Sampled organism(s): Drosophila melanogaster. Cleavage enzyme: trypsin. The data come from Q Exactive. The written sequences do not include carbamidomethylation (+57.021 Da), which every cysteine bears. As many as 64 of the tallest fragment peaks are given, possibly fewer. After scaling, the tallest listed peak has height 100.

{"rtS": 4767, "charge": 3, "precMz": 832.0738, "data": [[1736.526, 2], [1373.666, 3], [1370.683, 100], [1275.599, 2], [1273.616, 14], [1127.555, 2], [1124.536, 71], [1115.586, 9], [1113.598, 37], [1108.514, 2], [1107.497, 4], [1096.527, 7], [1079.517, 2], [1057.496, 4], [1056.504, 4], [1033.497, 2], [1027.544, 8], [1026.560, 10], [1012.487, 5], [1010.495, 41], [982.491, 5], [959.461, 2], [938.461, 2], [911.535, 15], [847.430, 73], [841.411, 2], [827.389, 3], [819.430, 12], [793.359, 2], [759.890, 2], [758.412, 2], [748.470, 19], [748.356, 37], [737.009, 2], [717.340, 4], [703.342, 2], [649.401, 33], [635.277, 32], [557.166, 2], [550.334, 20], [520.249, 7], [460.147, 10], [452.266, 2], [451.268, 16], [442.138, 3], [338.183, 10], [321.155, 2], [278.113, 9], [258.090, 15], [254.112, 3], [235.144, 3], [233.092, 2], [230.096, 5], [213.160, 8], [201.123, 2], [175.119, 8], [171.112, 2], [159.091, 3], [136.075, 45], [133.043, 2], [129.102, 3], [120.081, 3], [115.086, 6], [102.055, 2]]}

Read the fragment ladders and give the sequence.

The precursor at m/z 832.0738, charge 3+, has a neutral mass of 2493.200 Da.

Reading the y ions from the C-terminus, with water plus a proton (19.018) as the start:
y1 175.119: +156.101 = R
y2 338.183: +163.064 = Y
y3 451.268: +113.085 = L/I
y4 550.334: +99.066 = V
y5 649.401: +99.067 = V
y6 748.470: +99.069 = V
y7 911.535: +163.065 = Y
y8 1026.560: +115.025 = D
y9 1113.598: +87.038 = S
y10 1273.616: +160.018 = C(+57.02)
y11 1370.683: +97.067 = P
Between the last y ion and the whole peptide (MH+): 1123.52 = residues not identified by this step

b ions read from the N-terminal end; the starting point is a proton (1.007):
b? 520.249: +519.242 = residues not identified by this step
b? 635.277: +115.028 = D
b? 748.356: +113.079 = L/I
b? 847.430: +99.074 = V
b? 1010.495: +163.065 = Y
b? 1124.536: +114.041 = N

That gives [519.242 Da]DLVYNPCSDYVVVLYR; these steps do not settle the rest. Leu and Ile weigh the same, so both are written L.

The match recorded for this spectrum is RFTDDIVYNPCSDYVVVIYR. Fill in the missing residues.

519.242 = RFTD (calculated 519.244)
Total: 2493.200 Da calculated, 2493.200 Da from the precursor.

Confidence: 99%
Identified fragments: imm(F) at 120.081, imm(C(cam)) at 133.043, imm(Y) at 136.075, y_1 at 175.119, int. IV at 213.160, int. PC-28 at 230.096, int. PC at 258.090, int. YN at 278.113, y_2-17 at 321.155, y_2 at 338.183, y_3 at 451.268, int. PCSD at 460.147, b_4 at 520.249, y_4 at 550.334, b_5 at 635.277, y_5 at 649.401, b_6 at 748.356, y_6 at 748.470, a_7 at 819.430, b_7 at 847.430, y_7 at 911.535, b_8 at 1010.495, y_8 at 1026.560, b_9-17 at 1107.497, y_9 at 1113.598, b_9 at 1124.536, y_10 at 1273.616, y_11 at 1370.683